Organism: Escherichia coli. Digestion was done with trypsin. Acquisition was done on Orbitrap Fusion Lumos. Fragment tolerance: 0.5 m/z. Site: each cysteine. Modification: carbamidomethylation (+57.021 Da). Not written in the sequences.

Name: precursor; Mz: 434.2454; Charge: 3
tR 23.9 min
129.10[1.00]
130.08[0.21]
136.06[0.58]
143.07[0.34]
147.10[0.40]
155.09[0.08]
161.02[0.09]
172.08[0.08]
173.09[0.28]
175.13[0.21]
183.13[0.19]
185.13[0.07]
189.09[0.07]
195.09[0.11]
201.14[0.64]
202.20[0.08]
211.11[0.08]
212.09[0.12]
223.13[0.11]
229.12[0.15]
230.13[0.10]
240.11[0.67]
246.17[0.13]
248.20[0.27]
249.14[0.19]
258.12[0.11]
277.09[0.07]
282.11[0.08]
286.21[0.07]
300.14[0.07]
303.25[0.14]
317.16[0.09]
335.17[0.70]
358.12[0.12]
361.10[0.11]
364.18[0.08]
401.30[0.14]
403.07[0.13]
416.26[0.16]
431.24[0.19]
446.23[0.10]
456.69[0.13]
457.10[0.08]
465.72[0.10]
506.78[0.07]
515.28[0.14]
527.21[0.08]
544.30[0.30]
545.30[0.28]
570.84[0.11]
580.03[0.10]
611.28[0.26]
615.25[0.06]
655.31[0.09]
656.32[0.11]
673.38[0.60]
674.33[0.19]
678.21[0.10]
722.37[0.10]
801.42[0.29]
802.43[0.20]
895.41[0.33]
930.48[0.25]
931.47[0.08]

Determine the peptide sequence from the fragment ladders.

The precursor has m/z 434.2454 and charge 3+, which gives a neutral mass of 1299.714 Da.

Starting from water plus a proton (19.018), the y series reads from the C-terminus:
y1 147.10: +128.08 = K/Q
y2 303.25: +156.15 = R
y3 431.24: +127.99 = K/Q
y4 544.30: +113.06 = L/I
y5 673.38: +129.08 = E
y6 801.42: +128.04 = K/Q
y7 930.48: +129.06 = E
MH+ minus the last y ion: 370.24 = a gap that this step does not resolve

So far the sequence reads [370.24 Da]E(K/Q)EL(K/Q)R(K/Q), with masses in place of the unread parts. Each L may be isoleucine.

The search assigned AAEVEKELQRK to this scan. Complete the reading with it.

- AAEV: calculated 370.185, observed 370.24
Total: 1299.715 Da calculated, 1299.714 Da from the precursor.

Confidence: 99%
Fragment assignments: 129.10 y1-H2O, 673.38 y5, 147.10 y1, 143.07 b2, 544.30 y4, 801.42 y6, 930.48 y7, 431.24 y3, 674.33 y5 isotope, 303.25 y2, 401.30 y6++, 515.28 y8++, 656.32 y5-NH3, 465.72 y7++, 580.03 y9++, 931.47 y7 isotope, 527.21 y4-NH3, 286.21 y2-NH3, 615.25 y10++